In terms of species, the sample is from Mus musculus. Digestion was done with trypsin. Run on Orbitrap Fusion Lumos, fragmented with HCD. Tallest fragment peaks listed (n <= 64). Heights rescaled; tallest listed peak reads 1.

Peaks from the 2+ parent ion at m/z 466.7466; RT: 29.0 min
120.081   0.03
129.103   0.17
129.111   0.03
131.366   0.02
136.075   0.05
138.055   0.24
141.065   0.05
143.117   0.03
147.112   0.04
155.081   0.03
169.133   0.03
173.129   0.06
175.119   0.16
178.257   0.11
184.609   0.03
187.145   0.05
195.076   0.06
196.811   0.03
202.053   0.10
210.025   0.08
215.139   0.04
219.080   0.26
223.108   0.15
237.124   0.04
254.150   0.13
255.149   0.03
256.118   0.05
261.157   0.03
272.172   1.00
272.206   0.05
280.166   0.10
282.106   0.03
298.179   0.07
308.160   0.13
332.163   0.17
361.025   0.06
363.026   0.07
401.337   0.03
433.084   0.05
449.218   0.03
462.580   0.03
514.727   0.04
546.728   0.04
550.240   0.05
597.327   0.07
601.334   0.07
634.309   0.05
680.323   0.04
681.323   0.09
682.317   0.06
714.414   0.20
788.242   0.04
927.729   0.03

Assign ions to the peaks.
272.172 y_2 | 219.080 b_2 | 714.414 y_6 | 332.163 b_3 | 175.119 y_1 | 601.334 y_5 | 597.327 b_6-CH4SO | 187.145 int(LT-CO) | 215.139 int(LT) | 155.081 b_2-CH4SO

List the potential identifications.
AM[Oxidation]LLTDPR
Match confidence: 90%
Lower-ranked matches: none close

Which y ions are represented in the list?
y1, y2, y5 and y6.

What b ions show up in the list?
b2 and b3.

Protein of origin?
Flavin-containing monooxygenase 1 (Fmo1, P50285), residues 451 to 458.